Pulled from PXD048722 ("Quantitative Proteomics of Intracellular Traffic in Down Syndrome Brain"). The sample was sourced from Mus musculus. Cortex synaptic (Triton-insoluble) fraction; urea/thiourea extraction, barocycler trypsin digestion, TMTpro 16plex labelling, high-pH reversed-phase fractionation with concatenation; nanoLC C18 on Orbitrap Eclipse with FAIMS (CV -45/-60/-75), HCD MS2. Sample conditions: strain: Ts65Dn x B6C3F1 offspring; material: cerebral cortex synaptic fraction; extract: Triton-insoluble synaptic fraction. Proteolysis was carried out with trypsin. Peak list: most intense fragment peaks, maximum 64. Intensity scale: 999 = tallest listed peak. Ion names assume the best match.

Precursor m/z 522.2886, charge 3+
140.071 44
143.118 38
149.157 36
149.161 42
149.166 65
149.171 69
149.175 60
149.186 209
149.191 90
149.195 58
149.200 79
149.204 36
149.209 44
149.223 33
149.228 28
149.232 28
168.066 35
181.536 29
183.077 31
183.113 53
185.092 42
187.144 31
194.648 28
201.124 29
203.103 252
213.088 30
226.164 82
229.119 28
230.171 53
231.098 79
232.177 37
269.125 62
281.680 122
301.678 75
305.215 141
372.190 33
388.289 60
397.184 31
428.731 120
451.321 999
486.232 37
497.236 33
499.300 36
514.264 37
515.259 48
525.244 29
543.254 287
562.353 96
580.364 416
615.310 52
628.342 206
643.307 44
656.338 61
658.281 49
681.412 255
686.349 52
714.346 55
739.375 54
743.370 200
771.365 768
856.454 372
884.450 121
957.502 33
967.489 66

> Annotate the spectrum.
- 451.321: y1 +K(tmtpro)
- 226.164: y1(2+)
- 580.364: y2 +E
- 681.412: y3 +T
- 229.119: b2 +LD
- 514.264: b4 +ER
- 643.307: b5 +E
- 714.346: b6 +A
- 771.365: b7 +G
- 884.450: b8 +I
- 562.353: y2-18
- 281.680: y2-18(2+)
- 497.236: b4-17
- 967.489: b9-18
- 201.124: a2
- 615.310: a5
- 686.349: a6
- 743.370: a7
- 856.454: a8
- 203.103: int. TE-28
- 213.088: int. TE-18
- 231.098: int. TE
- 486.232: int. EREA
- 305.215: whole tag

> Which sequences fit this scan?
LDEREAGITEK(tmtpro)
Conf.: 99%

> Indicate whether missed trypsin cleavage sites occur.
1, located after R4.